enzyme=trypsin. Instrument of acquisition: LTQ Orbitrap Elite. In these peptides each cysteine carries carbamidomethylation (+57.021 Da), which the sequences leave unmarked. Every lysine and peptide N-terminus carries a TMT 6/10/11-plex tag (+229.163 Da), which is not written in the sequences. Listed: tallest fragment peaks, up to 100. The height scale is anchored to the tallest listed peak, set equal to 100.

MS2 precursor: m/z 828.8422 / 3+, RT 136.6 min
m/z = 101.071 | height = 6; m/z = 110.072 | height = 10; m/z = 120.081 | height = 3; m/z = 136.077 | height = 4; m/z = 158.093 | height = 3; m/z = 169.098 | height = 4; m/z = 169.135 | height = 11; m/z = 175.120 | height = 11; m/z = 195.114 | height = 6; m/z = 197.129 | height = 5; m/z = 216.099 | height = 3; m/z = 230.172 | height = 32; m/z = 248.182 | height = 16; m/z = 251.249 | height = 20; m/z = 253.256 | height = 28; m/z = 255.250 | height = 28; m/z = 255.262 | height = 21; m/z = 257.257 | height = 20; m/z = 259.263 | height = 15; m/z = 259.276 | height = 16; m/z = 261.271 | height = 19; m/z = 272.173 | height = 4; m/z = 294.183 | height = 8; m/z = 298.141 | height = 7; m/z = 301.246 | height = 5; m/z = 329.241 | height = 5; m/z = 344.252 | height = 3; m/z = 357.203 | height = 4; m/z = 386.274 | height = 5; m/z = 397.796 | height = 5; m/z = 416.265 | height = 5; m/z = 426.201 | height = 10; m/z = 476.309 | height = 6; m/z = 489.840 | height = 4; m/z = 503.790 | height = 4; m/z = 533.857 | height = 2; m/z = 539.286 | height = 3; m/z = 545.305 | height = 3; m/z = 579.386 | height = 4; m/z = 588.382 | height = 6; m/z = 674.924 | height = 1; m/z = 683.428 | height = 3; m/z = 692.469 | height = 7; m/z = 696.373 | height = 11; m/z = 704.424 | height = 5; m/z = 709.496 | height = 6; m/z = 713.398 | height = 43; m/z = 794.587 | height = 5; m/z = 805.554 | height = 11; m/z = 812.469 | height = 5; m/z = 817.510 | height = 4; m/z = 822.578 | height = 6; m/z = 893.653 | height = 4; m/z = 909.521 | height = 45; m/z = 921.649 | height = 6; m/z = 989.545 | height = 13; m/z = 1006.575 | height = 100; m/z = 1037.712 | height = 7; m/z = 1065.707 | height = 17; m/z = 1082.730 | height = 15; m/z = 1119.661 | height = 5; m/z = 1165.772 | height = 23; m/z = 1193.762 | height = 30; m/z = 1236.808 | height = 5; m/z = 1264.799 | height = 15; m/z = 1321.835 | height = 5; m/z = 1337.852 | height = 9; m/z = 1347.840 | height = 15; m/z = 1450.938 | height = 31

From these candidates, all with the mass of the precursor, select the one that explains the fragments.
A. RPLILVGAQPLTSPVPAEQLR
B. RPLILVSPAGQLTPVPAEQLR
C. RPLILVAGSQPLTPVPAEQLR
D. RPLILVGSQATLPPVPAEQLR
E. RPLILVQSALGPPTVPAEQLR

D, peptide RPLILVGSQATLPPVPAEQLR.

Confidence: almost certain
Fragment matches:
mz,ion
175.120,y1 +R
416.265,y3 +QL
545.305,y4 +E
713.398,y6 +PA
357.203,y6^2+
812.469,y7 +V
909.521,y8 +P
1006.575,y9 +P
503.790,y9^2+
1119.661,y10 +L
386.274,b1 +R
709.496,b4 +PLI
822.578,b5 +L
921.649,b6 +V
489.840,b7^2+ +G
1065.707,b8 +S
1193.762,b9 +Q
1264.799,b10 +A
683.428,b11^2+ +T
158.093,y1-17
696.373,y6-17
989.545,y9-17
579.386,b3-17
692.469,b4-17
805.554,b5-17
588.382,b9-18^2+
1347.840,b11-18
794.587,a5
893.653,a6
1037.712,a8
1165.772,a9
1236.808,a10
169.098,internal PA
169.135,internal PV-28
195.114,internal PP
197.129,internal PV
216.099,internal SQ
294.183,internal PPV
298.141,internal PAE
426.201,internal PAEQ
539.286,internal PAEQL
101.071,Imm-Q
230.172,intact tag